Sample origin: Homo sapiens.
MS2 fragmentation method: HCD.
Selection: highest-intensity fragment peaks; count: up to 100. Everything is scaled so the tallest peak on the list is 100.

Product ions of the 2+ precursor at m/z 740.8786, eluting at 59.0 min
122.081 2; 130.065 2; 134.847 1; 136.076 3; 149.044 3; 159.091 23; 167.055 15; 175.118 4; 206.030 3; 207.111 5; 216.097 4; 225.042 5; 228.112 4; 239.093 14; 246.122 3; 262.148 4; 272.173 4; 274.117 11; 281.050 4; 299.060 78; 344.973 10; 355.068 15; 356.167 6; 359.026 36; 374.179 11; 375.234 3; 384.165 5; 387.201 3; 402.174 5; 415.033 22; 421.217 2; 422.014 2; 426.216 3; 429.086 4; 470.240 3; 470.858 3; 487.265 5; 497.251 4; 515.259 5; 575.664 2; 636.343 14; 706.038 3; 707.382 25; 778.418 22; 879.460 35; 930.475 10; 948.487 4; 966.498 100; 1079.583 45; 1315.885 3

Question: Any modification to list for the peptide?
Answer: No, there is none to report.

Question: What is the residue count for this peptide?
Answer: Its length is 14 residues.

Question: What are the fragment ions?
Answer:
* 175.118 = y1
* 262.148 = y2
* 375.234 = y3
* 636.343 = y5
* 707.382 = y6
* 778.418 = y7
* 879.460 = y8
* 966.498 = y9
* 1079.583 = y10
* 216.097 = b3
* 402.174 = b4
* 515.259 = b5
* 948.487 = y9-H2O
* 384.165 = b4-H2O
* 497.251 = b5-H2O
* 374.179 = a4
* 487.265 = a5
* 246.122 = internal SW-CO
* 274.117 = internal SW
* 387.201 = internal SWL
* 159.091 = Imm-W

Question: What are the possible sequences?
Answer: GASWLSTAANFLSR - 99%

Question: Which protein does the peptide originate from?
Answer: Armadillo repeat-containing protein 1 (ARMC1, Q9NVT9), residues 265 to 278.

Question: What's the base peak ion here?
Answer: The peak at m/z 966.498 is assigned to y9, which represents the last 9 residues (STAANFLSR), charge 1+.